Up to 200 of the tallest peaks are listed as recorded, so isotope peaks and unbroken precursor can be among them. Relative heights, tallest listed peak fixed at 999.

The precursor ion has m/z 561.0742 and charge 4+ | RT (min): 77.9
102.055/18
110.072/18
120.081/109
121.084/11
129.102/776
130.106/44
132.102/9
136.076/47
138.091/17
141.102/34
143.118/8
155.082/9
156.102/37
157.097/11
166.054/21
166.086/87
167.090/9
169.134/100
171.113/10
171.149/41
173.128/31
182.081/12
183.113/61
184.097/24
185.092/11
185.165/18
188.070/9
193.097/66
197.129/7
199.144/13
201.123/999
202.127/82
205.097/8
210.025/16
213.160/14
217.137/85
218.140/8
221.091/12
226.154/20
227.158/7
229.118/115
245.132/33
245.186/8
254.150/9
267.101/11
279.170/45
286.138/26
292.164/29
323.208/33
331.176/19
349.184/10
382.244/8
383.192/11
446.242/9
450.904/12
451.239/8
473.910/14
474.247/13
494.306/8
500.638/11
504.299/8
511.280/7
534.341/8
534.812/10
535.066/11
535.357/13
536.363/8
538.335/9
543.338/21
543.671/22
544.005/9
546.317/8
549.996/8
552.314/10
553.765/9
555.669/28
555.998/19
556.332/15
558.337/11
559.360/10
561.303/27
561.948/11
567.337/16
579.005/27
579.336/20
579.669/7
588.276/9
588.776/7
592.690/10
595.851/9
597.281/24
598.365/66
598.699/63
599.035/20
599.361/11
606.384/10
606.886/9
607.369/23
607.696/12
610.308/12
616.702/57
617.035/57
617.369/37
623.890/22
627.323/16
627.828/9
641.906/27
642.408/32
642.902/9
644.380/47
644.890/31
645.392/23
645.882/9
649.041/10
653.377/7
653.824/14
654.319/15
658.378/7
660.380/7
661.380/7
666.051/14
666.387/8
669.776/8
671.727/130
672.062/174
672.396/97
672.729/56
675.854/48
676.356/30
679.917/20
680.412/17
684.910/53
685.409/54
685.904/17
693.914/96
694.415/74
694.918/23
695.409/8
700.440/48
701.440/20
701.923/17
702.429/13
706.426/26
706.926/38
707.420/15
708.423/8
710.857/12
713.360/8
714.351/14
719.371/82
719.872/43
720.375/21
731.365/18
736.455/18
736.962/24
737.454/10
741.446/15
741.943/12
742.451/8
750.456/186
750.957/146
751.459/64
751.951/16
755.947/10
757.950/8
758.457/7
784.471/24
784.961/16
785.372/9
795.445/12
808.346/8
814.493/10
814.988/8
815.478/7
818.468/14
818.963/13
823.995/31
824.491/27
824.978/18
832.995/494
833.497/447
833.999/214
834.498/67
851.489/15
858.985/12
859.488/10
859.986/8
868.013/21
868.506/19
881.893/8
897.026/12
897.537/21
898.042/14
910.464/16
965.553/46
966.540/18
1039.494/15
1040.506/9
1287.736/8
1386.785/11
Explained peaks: y1 166.086, y2 279.170, y6 700.440, y10++ 606.384, y11++ 641.906, y12++ 706.426, y14++ 784.471, y15++ 832.995, y15+++ 555.669, y16+++ 598.365, y18+++ 671.727, b2 229.118, b3 286.138, y15-H2O++ 823.995, b7-H2O 713.360, b7-NH3 714.351, a2 201.123, int(GV-CO) 129.102, int(LG-CO) 143.118, int(PG) 155.082, int(GV) 157.097, int(LG) 171.113, int(VL-CO) 185.165, int(GY-CO) 193.097, int(VL) 213.160, int(GY) 221.091, int(KP) 226.154, int(PGV) 254.150, int(YK) 292.164, int(PPK) 323.208, int(KPGV) 382.244, int(PGVE) 383.192, int(GYKP) 446.242, int(PPKVL) 535.357, Imm-E 102.055, Imm-F 120.081, Imm-Y 136.076, Imm-F isotope 121.084, int(GV-CO) isotope 130.106, y1 isotope 167.090, a2 isotope 202.127, int(KP) isotope 227.158, int(PPKVL) isotope 536.363, y16+++ isotope 598.699, y16+++ 2nd isotope 599.035, y10++ isotope 606.886, y11++ isotope 642.408, y18+++ isotope 672.062, y18+++ 2nd isotope 672.396, y18+++ 3rd isotope 672.729, y6 isotope 701.440, y12++ isotope 706.926, y15-H2O++ isotope 824.491, y15++ isotope 833.497, y15++ 2nd isotope 833.999, y15++ 3rd isotope 834.498
Rank 1: DLGYKPGVEAIRKNPPKVLF, probability 99%
PTMs: none; Elemental formula: C105H169N27O27; Error: -0.2 ppm; Explained intensity: 61%; Bonds covered: 11 of 19; Source protein: NADH-ubiquinone oxidoreductase 75 kDa subunit, mitochondrial (NDUFS1, P28331); Residues: 527-546; Species: Homo sapiens; Measured neutral mass: 2240.268 Da

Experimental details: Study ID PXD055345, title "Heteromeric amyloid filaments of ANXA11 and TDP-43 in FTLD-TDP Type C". organism=Homo sapiens. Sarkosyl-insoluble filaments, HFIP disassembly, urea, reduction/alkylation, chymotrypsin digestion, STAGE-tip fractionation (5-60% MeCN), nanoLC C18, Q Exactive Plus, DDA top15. The proteins underwent chymotrypsin digestion. The instrument in this experiment was Q Exactive Plus; ions were fragmented by HCD.